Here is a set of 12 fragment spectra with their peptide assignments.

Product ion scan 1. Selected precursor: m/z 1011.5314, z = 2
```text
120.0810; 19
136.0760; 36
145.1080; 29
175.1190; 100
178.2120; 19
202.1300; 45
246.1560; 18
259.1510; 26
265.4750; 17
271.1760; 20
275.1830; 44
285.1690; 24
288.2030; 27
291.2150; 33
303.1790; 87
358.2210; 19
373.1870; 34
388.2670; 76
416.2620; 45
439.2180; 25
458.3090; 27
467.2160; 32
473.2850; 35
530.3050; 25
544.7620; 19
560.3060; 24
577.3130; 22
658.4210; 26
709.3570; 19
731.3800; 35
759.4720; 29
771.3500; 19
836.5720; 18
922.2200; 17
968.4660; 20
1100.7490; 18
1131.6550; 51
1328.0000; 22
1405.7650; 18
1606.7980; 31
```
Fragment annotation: y1 +R 175.1190 | y2 +L 288.2030 | y4 +AV 458.3090 | y6 +TV 658.4210 | y7 +T 759.4720 | y10 +PFQ 1131.6550 | y15 1606.7980 | b1 +(itraq4)-G 202.1300 | b2 +T 303.1790 | b3 +L 416.2620 | b4 +G 473.2850 | b5 +G 530.3050 | b7 +SN 731.3800 | y2-NH3 271.1760 | b2-H2O 285.1690 | a2 275.1830 | a3 388.2670 | internal PFQ 373.1870 | immonium F 120.0810 | whole tag 145.1080
Candidate: (itraq4)-GTLGGSNC(cam)PFQTTVAVLR [99%]
Theoretical neutral mass: 2021.0486 Da
Source protein: Heme oxygenase 2 (Hmox2, O70252)

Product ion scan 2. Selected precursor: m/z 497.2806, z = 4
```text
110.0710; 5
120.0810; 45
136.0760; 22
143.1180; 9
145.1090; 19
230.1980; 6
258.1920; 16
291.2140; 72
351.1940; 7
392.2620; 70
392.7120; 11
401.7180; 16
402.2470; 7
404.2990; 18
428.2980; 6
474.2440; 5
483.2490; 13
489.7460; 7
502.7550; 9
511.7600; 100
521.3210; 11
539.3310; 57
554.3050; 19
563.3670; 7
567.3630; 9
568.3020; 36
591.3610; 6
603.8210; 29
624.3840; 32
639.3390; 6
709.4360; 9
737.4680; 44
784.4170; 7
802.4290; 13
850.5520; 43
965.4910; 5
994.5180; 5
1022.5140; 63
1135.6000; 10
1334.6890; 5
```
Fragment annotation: y1 +K(itraq4) 291.2140 | y2 +T 392.2620 | y3 +F 539.3310 | y5 +GL 709.4360 | b5(2+) 351.1940 | b6 +T 802.4290 | b6(2+) 401.7180 | b7 +Y 965.4910 | b7(2+) 483.2490 | b8 +G 1022.5140 | b8(2+) 511.7600 | b9 +L 1135.6000 | b9(2+) 568.3020 | b10(2+) +A 603.8210 | b11(2+) +A 639.3390 | b12 +G 1334.6890 | y3-H2O 521.3210 | b6-H2O 784.4170 | b6-H2O(2+) 392.7120 | b7-H2O(2+) 474.2440 | b8-H2O(2+) 502.7550 | a8 994.5180 | immonium F 120.0810 | immonium Y 136.0760 | whole tag 145.1090
Candidate: (itraq4)-RANNTTYGLAAGLFTK(itraq4) [99%]
Theoretical neutral mass: 1985.0938 Da
Source protein: Aldehyde dehydrogenase 1A1 (Aldh1a1, P24549)

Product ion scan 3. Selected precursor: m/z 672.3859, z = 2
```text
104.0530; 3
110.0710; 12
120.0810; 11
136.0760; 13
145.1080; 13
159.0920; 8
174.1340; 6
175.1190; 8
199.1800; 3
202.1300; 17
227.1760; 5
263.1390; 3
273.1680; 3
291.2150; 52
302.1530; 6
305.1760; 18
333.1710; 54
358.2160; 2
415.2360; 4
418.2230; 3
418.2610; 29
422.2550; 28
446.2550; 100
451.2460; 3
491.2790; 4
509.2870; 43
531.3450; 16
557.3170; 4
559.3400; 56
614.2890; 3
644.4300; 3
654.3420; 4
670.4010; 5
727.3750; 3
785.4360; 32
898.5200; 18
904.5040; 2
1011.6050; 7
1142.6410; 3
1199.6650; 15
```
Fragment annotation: y1 +K(itraq4) 291.2150 | y2 +M 422.2550 | y3 +S 509.2870 | y5 +LY 785.4360 | y6 +L 898.5200 | y7 +L 1011.6050 | y8 +M 1142.6410 | b1 +(itraq4)-G 202.1300 | b2 +M 333.1710 | b3 +L 446.2550 | b4 +L 559.3400 | y3-H2O 491.2790 | y4-H2O 654.3420 | b7-H2O 904.5040 | a1 174.1340 | a2 305.1760 | a3 418.2610 | a4 531.3450 | internal LL-CO 199.1800 | internal LL 227.1760 | internal MLL 358.2160 | immonium M 104.0530 | immonium Y 136.0760 | whole tag 145.1080
Candidate: (itraq4)-GMLLLYSMK(itraq4) [99%]
Theoretical neutral mass: 1342.7596 Da
Source protein: Dynein axonemal intermediate chain 1 (Dnai1, Q8C0M8)

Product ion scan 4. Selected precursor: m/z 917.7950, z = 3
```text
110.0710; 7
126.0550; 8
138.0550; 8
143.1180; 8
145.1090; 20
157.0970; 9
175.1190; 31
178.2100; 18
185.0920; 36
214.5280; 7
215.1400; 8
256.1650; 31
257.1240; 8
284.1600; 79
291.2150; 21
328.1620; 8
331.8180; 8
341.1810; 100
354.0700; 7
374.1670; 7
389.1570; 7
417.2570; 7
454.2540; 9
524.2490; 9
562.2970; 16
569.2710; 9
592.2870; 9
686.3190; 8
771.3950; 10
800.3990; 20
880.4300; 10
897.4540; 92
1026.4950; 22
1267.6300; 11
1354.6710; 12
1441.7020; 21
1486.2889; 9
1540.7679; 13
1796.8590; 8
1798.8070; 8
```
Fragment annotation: y1 +R 175.1190 | y4 +AAH 454.2540 | y8 800.3990 | y9 +P 897.4540 | y10 +E 1026.4950 | y13 +GAL 1267.6300 | y14 +S 1354.6710 | y15 +S 1441.7020 | y16 +V 1540.7679 | b2 +(ac)-AA 185.0920 | b3 +V 284.1600 | b4 +G 341.1810 | y9-NH3 880.4300 | a2 157.0970 | a3 256.1650 | internal AGAG 257.1240 | immonium H 110.0710
Candidate: (ac)-AAVGVGGSTAAAGAGAVSSGALEPGSTTAAHR [90%]
Theoretical neutral mass: 2750.3583 Da
Source protein: UDP-galactose translocator (Slc35a2, Q9R0M8)

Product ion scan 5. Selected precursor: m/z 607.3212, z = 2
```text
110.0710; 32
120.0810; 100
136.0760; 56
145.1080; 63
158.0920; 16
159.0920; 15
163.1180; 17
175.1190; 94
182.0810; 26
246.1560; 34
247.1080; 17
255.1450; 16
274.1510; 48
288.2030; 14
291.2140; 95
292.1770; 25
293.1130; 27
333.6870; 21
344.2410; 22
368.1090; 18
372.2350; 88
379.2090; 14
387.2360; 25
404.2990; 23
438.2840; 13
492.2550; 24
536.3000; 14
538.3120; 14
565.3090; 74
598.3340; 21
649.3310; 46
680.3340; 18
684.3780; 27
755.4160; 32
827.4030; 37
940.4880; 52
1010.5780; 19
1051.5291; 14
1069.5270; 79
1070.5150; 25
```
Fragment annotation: y1 +R 175.1190 | y2 +L 288.2030 | y4 +YN 565.3090 | y5 +D 680.3340 | y6 +F 827.4030 | y7 +L 940.4880 | b1 +(itraq4)-E 274.1510 | b2 +L 387.2360 | b4 +FD 649.3310 | y1-NH3 158.0920 | a1 246.1560 | immonium F 120.0810 | immonium Y 136.0760 | whole tag 145.1080
Candidate: (itraq4)-ELFDYNLR [99%]
Theoretical neutral mass: 1212.6261 Da
Source protein: E3 ubiquitin-protein ligase UBR4 (Ubr4, A2AN08)

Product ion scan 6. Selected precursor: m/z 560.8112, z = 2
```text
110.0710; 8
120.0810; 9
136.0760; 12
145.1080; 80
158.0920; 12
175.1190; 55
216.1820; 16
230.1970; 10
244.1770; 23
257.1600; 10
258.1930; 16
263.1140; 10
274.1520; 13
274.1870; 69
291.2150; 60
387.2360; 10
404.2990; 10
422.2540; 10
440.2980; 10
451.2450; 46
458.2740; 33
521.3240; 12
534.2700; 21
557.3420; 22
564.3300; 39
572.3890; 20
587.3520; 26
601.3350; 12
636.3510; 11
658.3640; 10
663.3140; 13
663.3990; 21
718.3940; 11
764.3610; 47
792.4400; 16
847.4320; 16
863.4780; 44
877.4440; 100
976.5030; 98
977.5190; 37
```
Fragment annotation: y1 +R 175.1190 | y2 +V 274.1870 | y4 +ME 534.2700 | y5 +E 663.3140 | y6 +T 764.3610 | y7 +L 877.4440 | b1 +(itraq4)-V 244.1770 | b4 +LTE 587.3520 | b5 +M 718.3940 | b6 +E 847.4320 | y1-NH3 158.0920 | y2-NH3 257.1600 | b3-H2O 440.2980 | a1 216.1820 | whole tag 145.1080
Candidate: (itraq4)-VLTEMEVR [99%]
Theoretical neutral mass: 1119.6080 Da
Source protein: Cation channel sperm-associated auxiliary subunit beta (Catsperb, A2RTF1)

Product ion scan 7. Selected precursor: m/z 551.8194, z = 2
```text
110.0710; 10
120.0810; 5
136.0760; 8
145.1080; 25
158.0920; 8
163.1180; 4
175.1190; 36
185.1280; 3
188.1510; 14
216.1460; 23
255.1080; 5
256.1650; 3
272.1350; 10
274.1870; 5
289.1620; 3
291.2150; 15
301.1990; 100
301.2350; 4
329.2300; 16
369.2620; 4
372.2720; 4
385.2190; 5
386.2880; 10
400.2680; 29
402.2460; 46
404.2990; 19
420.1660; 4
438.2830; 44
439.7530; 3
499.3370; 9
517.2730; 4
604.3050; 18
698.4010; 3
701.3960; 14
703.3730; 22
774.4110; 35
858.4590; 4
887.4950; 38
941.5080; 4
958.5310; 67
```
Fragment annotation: y1 +R 175.1190 | y2 +N 289.1620 | y3 +L 402.2460 | y4 +D 517.2730 | y5 +S 604.3050 | y6 +V 703.3730 | y7 +A 774.4110 | y8 +L 887.4950 | b1 +(itraq4)-A 216.1460 | b2 +L 329.2300 | b3 +A 400.2680 | b4 +V 499.3370 | b6 +SD 701.3960 | y1-NH3 158.0920 | y2-NH3 272.1350 | y3-NH3 385.2190 | a1 188.1510 | a2 301.2350 | a3 372.2720 | internal LA 185.1280 | whole tag 145.1080
Candidate: (itraq4)-ALAVSDLNR [99%]
Theoretical neutral mass: 1101.6264 Da

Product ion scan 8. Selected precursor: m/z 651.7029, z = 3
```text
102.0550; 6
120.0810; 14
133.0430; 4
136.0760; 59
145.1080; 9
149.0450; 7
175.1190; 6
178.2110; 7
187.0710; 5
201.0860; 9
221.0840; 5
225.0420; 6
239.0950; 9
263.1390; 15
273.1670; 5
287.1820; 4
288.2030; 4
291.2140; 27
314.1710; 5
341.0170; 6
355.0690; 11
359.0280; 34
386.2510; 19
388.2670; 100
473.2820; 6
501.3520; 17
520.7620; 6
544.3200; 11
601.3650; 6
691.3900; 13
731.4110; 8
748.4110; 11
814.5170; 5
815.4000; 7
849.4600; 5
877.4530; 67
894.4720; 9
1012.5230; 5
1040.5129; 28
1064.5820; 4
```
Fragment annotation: y1 +K(itraq4) 291.2140 | y2 +P 388.2670 | y3 +L 501.3520 | y6 +AEI 814.5170 | b1 +(itraq4)-Q 273.1670 | b2 +L 386.2510 | b3 +S 473.2820 | b4 +A 544.3200 | b5 +F 691.3900 | b6 +G 748.4110 | b7 +E 877.4530 | b8 +Y 1040.5129 | a7 849.4600 | a8 1012.5230 | internal GE 187.0710 | internal AE 201.0860 | internal YV 263.1390 | internal AEI 314.1710 | immonium E 102.0550 | immonium F 120.0810 | immonium Y 136.0760 | whole tag 145.1080
Candidate: (itraq4)-QLSAFGEYVAEILPK(itraq4) [99%]
Theoretical neutral mass: 1952.0862 Da
Source protein: NADH dehydrogenase [ubiquinone] iron-sulfur protein 3, mitochondrial (Ndufs3, Q9DCT2)

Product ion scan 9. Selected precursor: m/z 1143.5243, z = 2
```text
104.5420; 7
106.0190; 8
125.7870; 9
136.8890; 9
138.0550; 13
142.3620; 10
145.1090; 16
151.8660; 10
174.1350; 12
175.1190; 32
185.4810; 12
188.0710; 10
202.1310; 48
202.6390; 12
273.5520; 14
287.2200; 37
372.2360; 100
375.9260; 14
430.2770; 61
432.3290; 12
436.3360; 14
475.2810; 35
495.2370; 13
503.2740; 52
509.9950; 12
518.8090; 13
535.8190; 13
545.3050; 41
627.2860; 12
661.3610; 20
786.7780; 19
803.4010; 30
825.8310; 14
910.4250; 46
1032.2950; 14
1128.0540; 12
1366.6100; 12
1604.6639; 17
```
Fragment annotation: y1 +R 175.1190 | y4 +ALA 430.2770 | y5 +D 545.3050 | y8 +YSD 910.4250 | b1 +(itraq4)-G 202.1310 | b3 +IG 372.2360 | b4 +M 503.2740 | b6 +WN 803.4010 | a1 174.1350 | a2 287.2200 | a4 475.2810 | whole tag 145.1090
Candidate: (itraq4)-GIGMWNANC(cam)LDYSDDALAR [90%]
Theoretical neutral mass: 2285.0327 Da
Source protein: Di-N-acetylchitobiase (Ctbs, Q8R242)

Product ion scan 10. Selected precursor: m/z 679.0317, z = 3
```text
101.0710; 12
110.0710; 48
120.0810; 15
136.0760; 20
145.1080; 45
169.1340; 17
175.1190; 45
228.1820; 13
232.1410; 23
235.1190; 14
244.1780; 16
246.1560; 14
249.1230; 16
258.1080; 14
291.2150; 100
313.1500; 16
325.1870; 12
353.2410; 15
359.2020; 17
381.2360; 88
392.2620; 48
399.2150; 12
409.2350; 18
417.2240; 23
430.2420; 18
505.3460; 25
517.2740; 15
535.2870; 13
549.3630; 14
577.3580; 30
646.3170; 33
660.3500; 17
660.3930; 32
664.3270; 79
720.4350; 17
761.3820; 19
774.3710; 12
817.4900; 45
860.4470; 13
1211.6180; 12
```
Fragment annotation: y1 +K(itraq4) 291.2150 | y2 +T 392.2620 | y3 +I 505.3460 | y5 +SQ 720.4350 | y6 +P 817.4900 | b1 +(itraq4)-T 246.1560 | b4 +TTS 535.2870 | b5 +E 664.3270 | b6 +P 761.3820 | b7 +V 860.4470 | b3-H2O 430.2420 | b4-H2O 517.2740 | b5-H2O 646.3170 | internal QE 258.1080 | internal PSQ 313.1500 | internal PVQ 325.1870 | immonium Q 101.0710 | whole tag 145.1080
Candidate: (itraq4)-TTTSEPVQETPSQITK(itraq4) [99%]
Theoretical neutral mass: 2034.0724 Da
Source protein: Leucine rich repeat containing 37 (Lrrc37, A2A9H6)

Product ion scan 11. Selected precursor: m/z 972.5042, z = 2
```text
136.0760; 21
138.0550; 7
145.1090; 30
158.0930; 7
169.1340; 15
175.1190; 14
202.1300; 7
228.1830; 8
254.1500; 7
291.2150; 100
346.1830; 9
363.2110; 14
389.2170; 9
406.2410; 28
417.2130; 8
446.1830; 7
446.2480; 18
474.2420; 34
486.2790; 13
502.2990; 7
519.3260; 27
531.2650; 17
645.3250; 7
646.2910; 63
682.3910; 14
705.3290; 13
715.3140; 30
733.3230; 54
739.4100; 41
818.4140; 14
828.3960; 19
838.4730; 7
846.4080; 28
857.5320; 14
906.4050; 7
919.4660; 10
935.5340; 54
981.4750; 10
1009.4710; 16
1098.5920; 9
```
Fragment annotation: y1 +K(itraq4) 291.2150 | y2 +D 406.2410 | y3 +L 519.3260 | y4 +Y 682.3910 | y5 +G 739.4100 | y6 +V 838.4730 | y7 +P 935.5340 | y8 +Y 1098.5920 | b1 +(itraq4)-G 202.1300 | b3 +SG 346.1830 | b4 +Q 474.2420 | b5 +G 531.2650 | b6 +D 646.2910 | b7 +S 733.3230 | b8 +L 846.4080 | b9 +Y 1009.4710 | y2-NH3 389.2170 | y3-NH3 502.2990 | b7-H2O 715.3140 | b8-H2O 828.3960 | a4 446.2480 | a7 705.3290 | a8 818.4140 | a9 981.4750 | internal PVG 254.1500 | internal YPVG 417.2130 | internal PVGYLD 645.3250 | immonium Y 136.0760 | whole tag 145.1090
Candidate: (itraq4)-GSGQGDSLYPVGYLDK(itraq4) [99%]
Theoretical neutral mass: 1942.9880 Da
Source protein: ER membrane protein complex subunit 4 (Emc4, Q9CZX9)

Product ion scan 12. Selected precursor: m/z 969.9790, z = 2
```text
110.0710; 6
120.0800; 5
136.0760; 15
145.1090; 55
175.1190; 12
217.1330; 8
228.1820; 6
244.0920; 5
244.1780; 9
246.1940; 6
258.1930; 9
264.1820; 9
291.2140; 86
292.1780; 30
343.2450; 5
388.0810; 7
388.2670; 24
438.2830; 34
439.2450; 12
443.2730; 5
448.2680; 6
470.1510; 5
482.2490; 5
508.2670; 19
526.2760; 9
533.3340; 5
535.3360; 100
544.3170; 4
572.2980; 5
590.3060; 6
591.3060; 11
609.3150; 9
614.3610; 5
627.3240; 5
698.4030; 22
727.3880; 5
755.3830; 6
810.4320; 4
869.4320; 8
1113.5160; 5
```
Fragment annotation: y1 +K(itraq4) 291.2140 | y2 +F 438.2830 | y3 +P 535.3360 | y4 +Y 698.4030 | b1 +(itraq4)-F 292.1780 | b2 +F 439.2450 | b3 +S 526.2760 | b4 +T 627.3240 | b5 +Q 755.3830 | b6 +N 869.4320 | b3-H2O 508.2670 | b4-H2O 609.3150 | a1 264.1820 | a5 727.3880 | internal QD 244.0920 | immonium F 120.0800 | immonium Y 136.0760 | whole tag 145.1090
Candidate: (itraq4)-FFSTQNQDEYPFK(itraq4) [99%]
Theoretical neutral mass: 1937.9403 Da
Source protein: Stabilizer of axonemal microtubules 5 (Saxo5, G3XA23)

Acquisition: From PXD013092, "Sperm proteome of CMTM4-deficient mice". Species: Mus musculus. Experimental condition: material: sperm; itraq mix: Cmtm4 knockout and wild type. The protease here was trypsin. MS instrument: Q Exactive.